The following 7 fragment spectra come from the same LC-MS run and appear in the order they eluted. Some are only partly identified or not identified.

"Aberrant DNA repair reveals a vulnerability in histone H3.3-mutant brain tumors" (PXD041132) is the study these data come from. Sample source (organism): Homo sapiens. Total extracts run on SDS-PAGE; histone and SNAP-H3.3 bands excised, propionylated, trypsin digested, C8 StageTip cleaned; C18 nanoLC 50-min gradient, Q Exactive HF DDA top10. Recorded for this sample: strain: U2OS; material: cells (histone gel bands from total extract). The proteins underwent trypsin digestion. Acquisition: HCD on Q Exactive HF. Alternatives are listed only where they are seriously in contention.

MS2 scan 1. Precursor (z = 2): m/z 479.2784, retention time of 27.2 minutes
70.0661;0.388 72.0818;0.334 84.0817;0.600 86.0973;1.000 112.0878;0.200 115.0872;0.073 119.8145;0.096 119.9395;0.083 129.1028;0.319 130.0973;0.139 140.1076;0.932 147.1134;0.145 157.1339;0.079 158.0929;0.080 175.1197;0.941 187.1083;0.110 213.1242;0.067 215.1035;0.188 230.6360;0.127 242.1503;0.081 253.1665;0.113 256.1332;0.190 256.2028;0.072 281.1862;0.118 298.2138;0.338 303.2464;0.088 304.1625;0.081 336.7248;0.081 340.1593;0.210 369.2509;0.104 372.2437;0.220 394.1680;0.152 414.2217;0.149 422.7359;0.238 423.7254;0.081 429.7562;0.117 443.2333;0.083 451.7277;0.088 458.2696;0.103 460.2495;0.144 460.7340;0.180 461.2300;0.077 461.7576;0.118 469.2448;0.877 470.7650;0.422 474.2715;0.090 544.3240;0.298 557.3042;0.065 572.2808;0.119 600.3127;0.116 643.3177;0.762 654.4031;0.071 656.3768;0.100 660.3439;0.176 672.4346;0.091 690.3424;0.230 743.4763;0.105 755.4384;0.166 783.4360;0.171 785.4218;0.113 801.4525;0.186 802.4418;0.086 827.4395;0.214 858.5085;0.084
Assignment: LK[Propionyl]AERER
Match probability: 85%
Could also be: none in contention
Modifications: propionylation on K2
Precursor mass error: +2.0 ppm
Bond coverage: 5 of 6
Residues the ladder does not order: E4-R5
Identified fragments:
imm. L/I 86.0973
imm. R-NH3 112.0878
y1-NH3 158.0929
y1 175.1197
b2-NH3 281.1862
b2 298.2138
y2 304.1625
b3 369.2509
y6-NH3^2+ 414.2217
y6^2+ 422.7359
y3-NH3 443.2333
precursor-NH3^2+ 470.7650
y4-NH3 572.2808
y5-NH3 643.3177
y5 660.3439
a6 755.4384
b6 783.4360
y6-NH3 827.4395

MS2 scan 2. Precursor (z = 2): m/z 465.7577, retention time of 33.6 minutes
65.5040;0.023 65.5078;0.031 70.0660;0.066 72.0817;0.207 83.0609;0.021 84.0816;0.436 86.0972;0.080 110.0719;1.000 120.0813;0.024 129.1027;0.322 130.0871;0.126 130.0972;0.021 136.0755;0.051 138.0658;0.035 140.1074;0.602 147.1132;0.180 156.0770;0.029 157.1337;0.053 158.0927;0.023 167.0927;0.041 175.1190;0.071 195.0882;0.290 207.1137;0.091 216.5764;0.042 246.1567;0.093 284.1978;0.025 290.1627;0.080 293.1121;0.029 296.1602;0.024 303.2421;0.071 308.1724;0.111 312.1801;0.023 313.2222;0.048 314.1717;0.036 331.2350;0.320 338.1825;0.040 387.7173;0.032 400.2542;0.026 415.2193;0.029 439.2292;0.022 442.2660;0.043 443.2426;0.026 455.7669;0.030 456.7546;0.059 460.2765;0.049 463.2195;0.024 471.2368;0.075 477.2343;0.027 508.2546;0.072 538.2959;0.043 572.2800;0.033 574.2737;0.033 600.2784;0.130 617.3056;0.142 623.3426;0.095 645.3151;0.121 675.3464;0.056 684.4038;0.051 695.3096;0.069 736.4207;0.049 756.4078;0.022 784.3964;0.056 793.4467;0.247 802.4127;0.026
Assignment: HGLYEK[Propionyl]K
Match probability: 90%
Could also be: none in contention
Modifications: propionylation on K6
Precursor mass error: +4.1 ppm
Bond coverage: 6 of 6
Residues the ladder does not order: none
Identified fragments:
imm. K-NH3 84.0816
imm. L/I 86.0972
imm. H 110.0719
y1-H2O 129.1027
y1-NH3 130.0871
imm. Y 136.0755
y1 147.1132
a2 167.0927
b2 195.0882
b3-H2O 290.1627
YE internal 293.1121
EK[Propionyl]-H2O internal 296.1602
b3 308.1724
y2-H2O 313.2222
EK[Propionyl] internal 314.1717
y2 331.2350
y3-H2O 442.2660
a4 443.2426
precursor-H2O^2+ 456.7546
y3 460.2765
GLYE internal 463.2195
b4 471.2368
YEK[Propionyl] internal 477.2343
a5 572.2800
b5 600.2784
y4 623.3426
y5 736.4207
a6 756.4078
b6 784.3964
y6 793.4467

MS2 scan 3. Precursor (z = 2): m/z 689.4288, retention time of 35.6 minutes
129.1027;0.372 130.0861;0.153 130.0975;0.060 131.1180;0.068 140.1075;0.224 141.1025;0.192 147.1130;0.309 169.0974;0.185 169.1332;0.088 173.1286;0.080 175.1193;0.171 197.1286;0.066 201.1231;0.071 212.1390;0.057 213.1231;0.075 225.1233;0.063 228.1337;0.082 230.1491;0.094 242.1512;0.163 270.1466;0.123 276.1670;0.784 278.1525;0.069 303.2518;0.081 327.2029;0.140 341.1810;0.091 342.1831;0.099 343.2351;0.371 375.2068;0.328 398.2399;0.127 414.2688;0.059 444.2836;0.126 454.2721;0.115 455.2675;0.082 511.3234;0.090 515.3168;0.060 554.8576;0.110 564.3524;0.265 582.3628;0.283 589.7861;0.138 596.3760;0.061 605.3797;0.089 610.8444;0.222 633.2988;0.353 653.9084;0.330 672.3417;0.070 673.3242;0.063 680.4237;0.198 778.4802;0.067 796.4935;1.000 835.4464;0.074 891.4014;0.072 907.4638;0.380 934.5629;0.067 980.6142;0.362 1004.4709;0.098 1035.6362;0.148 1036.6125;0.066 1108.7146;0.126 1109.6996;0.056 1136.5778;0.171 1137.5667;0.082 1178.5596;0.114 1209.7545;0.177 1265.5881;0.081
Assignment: APTKK[Propionyl]PK[Propionyl]ATPVK
Match probability: 90%
Could also be: none in contention
Modifications: propionylation on K5 and propionylation on K7
Precursor mass error: +2.8 ppm
Bond coverage: 9 of 11
Residues the ladder does not order: P6-K7, P10-V11
Identified fragments:
y1-H2O 129.1027
y1-NH3 130.0861
a2 141.1025
y1 147.1130
b2 169.0974
PV-CO internal 169.1332
PV internal 197.1286
TK-H2O internal 212.1390
TK internal 230.1491
a3 242.1512
b3 270.1466
PTK internal 327.2029
y3 343.2351
b4 398.2399
TKK[Propionyl] internal 414.2688
y4 444.2836
PTKK[Propionyl] internal 511.3234
y5 515.3168
y9^2+ 554.8576
b5-H2O 564.3524
b5 582.3628
y10-H2O^2+ 596.3760
y10^2+ 605.3797
y11^2+ 653.9084
precursor-H2O^2+ 680.4237
y7-H2O 778.4802
y7 796.4935
b8 934.5629
y8 980.6142
b9 1035.6362
y9 1108.7146
y10 1209.7545

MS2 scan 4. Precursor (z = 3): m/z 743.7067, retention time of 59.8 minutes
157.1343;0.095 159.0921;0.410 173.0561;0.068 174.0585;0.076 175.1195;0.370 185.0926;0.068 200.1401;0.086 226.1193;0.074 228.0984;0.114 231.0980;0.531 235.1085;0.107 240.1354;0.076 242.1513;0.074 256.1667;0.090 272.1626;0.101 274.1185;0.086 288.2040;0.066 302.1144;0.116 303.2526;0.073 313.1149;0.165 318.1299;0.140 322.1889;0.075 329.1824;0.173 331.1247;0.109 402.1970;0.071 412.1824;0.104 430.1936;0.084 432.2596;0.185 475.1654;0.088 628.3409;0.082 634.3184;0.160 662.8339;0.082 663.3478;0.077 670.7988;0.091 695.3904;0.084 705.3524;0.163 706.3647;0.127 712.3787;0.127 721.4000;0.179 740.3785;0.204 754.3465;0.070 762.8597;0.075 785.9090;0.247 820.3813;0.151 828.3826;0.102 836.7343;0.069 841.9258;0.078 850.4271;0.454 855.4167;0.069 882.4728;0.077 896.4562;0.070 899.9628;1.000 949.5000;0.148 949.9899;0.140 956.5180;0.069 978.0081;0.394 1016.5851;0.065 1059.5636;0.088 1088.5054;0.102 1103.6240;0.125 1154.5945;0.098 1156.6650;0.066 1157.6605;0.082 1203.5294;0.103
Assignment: DGTGVVEFVRK[Propionyl]EDMTYAVR with an M+1 precursor
Match probability: 90%
Could also be: none in contention
Modifications: propionylation on K11
Bond coverage: 10 of 18
Residues the ladder does not order: D1-G2, R10-D13, M14-V18
Identified fragments:
b2 173.0561
y1 175.1195
YA internal 235.1085
GVV internal 256.1667
b4-H2O 313.1149
b4 331.1247
a5 402.1970
b5-H2O 412.1824
b5 430.1936
y10^2+ 662.8339
y11^2+ 712.3787
y6 740.3785
y12^2+ 785.9090
y13-NH3^2+ 841.9258
y13^2+ 850.4271
y14^2+ 899.9628
y15^2+ 949.5000
y16^2+ 978.0081

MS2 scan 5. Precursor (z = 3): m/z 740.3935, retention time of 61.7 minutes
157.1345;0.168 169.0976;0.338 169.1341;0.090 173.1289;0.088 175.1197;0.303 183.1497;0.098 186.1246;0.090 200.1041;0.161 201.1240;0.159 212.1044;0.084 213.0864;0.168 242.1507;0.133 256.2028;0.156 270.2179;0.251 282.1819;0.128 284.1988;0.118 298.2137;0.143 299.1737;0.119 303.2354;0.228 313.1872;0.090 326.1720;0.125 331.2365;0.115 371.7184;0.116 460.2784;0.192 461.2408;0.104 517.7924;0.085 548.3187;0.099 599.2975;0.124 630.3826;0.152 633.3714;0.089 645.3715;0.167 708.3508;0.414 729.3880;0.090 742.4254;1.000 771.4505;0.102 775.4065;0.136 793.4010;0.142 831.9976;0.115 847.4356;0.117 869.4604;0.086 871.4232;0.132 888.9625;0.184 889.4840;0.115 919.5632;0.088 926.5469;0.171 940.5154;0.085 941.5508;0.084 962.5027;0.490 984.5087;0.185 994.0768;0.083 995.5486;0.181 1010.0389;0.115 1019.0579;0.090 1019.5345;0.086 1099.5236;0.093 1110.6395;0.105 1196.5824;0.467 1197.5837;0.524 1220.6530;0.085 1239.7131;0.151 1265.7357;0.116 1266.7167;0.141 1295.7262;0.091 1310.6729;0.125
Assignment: AQGWQGLKEYDQALADLK[Propionyl]K with an M+1 precursor
Match probability: 30%
Could also be: AQGWQGLKEYDQALADLKK[Propionyl] with an M+1 precursor (prob. 10%)
Too few site-determining ions to place the modification firmly.
Identified fragments for the leading candidate:
b2 200.1041
y2 331.2365
y5 630.3826
b8 869.4604
y17^2+ 1010.0389
y10 1220.6530

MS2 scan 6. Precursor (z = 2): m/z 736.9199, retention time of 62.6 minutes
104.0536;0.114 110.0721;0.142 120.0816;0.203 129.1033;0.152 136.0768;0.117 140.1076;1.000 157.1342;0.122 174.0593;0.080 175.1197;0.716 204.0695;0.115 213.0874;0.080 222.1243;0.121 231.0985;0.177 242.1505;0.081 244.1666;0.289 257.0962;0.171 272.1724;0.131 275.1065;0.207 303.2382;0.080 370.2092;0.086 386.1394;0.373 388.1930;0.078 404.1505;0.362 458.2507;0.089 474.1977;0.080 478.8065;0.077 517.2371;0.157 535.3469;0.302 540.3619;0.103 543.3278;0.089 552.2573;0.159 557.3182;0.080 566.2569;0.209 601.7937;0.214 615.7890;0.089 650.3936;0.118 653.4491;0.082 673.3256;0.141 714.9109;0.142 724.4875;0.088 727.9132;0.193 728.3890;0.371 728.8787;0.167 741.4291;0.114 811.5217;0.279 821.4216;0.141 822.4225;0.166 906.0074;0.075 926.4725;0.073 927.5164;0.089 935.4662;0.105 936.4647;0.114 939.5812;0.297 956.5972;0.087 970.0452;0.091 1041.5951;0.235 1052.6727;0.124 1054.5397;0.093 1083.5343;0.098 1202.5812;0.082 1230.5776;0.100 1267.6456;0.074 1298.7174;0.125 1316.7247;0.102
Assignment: [Acetyl]-MTELQSALLLRR
Match probability: 40%
Could also be: none in contention
Identified fragments:
imm. M 104.0536
b1 174.0593
y1 175.1197
TE-H2O internal 213.0874
TE internal 231.0985
LQ internal 242.1505
b2-H2O 257.0962
b2 275.1065
b3-H2O 386.1394
b3 404.1505
y8^2+ 478.8065
b4 517.2371
y9^2+ 535.3469
y4-NH3 540.3619
y11^2+ 650.3936
y5-NH3 653.4491
y6-NH3 724.4875
precursor-H2O^2+ 727.9132
y7-NH3 811.5217
y8-NH3 939.5812
y8 956.5972
y9-NH3 1052.6727
b11 1298.7174

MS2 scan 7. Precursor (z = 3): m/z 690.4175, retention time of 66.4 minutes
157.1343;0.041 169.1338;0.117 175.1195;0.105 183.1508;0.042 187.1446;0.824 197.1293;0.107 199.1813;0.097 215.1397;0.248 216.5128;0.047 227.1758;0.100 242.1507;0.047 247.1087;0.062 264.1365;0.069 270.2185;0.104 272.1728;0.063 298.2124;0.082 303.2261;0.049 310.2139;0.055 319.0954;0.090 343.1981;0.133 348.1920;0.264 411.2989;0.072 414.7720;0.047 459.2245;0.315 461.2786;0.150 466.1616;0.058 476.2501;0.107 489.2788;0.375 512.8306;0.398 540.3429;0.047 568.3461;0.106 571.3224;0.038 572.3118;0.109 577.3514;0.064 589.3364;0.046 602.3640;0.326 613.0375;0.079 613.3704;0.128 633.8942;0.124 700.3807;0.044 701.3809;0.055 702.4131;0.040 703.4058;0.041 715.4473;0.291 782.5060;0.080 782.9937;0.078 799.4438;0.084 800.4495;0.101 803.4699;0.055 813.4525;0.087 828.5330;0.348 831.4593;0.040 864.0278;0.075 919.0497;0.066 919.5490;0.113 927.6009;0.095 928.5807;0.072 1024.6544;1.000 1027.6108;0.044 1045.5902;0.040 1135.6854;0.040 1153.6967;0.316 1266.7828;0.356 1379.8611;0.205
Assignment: TLQYK[Propionyl]LLEPVLLLGKER
Match probability: 90%
Could also be: none in contention
Modifications: propionylation on K5
Precursor mass error: +0.5 ppm
Bond coverage: 12 of 16
Residues the ladder does not order: T1-L2, Y4-K5, G14-E16
Identified fragments:
y1 175.1195
a2 187.1446
b2-H2O 197.1293
LL-CO internal 199.1813
b2 215.1397
LL internal 227.1758
LQ internal 242.1507
K[Propionyl]L-CO internal 270.2185
K[Propionyl]L internal 298.2124
PVL internal 310.2139
b3 343.1981
YK[Propionyl] internal 348.1920
K[Propionyl]LL internal 411.2989
y7^2+ 414.7720
YK[Propionyl]L internal 461.2786
QYK[Propionyl] internal 476.2501
y4 489.2788
y9^2+ 512.8306
K[Propionyl]LLE internal 540.3429
y10-H2O^2+ 568.3461
y10^2+ 577.3514
LQYK[Propionyl] internal 589.3364
y5 602.3640
y11^2+ 633.8942
y6 715.4473
b6 803.4699
y7 828.5330
y14^2+ 864.0278
y15-H2O^2+ 919.0497
y15-NH3^2+ 919.5490
y8 927.6009
y9 1024.6544
b8 1045.5902
y10-H2O 1135.6854
y10 1153.6967
y11 1266.7828
y12 1379.8611